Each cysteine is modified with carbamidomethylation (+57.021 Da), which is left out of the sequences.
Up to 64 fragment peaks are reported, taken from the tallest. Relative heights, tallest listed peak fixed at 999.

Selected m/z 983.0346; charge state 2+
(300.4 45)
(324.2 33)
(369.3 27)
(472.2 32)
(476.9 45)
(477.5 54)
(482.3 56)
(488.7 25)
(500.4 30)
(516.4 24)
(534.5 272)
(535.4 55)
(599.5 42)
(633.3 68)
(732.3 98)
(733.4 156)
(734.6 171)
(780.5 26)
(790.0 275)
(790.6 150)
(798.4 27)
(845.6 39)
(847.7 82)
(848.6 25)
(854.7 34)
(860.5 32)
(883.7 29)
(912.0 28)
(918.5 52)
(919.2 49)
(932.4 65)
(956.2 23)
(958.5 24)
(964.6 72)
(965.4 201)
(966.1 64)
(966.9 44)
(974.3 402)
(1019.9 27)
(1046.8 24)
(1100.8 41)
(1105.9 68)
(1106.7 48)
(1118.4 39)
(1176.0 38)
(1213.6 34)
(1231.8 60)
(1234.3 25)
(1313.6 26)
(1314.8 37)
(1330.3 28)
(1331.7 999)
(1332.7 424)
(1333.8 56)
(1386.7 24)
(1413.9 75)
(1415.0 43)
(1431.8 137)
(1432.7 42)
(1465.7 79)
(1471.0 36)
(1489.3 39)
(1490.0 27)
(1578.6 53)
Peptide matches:
* EAGELK[Label:13C(6)]PEEEITVGPVQK[Label:13C(6)] (99%)
Molecular formula: C73[13C]12H141N21O31; Theoretical neutral mass: 1964.0505 Da; Precursor mass error: +2.1 ppm; Backbone bonds with an ion: 10 of 17; Protein: Coatomer subunit beta (Copb1, Q9JIF7); Position in protein: 496-513; Neutral mass: 1964.055 Da
Identified fragments: 369.3 b4-H2O; 477.5 y4; 482.3 b5-H2O; 500.4 b5; 516.4 y5-H2O; 534.5 y5; 535.4 y5 iso1; 633.3 y6; 733.4 y13++; 734.6 y7; 790.0 y14++; 847.7 y8; 848.6 y8 iso1; 854.7 y15++; 860.5 b8; 958.5 y9-H2O; 974.3 precursor-H2O++; 1105.9 y10; 1106.7 y10 iso1; 1118.4 b10; 1213.6 b11-H2O; 1231.8 b11; 1331.7 y12; 1413.9 b13-H2O; 1431.8 b13; 1432.7 b13 iso1; 1471.0 b14-H2O

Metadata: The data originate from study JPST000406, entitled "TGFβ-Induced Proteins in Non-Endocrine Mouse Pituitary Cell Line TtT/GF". Origin (species): Mus musculus. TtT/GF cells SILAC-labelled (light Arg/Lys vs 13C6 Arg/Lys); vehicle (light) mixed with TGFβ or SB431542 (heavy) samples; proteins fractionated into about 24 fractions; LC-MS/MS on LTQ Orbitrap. Protein cleavage by trypsin. The measurements were made on LTQ Orbitrap. The fragment scans are low resolution (about ±0.5 m/z).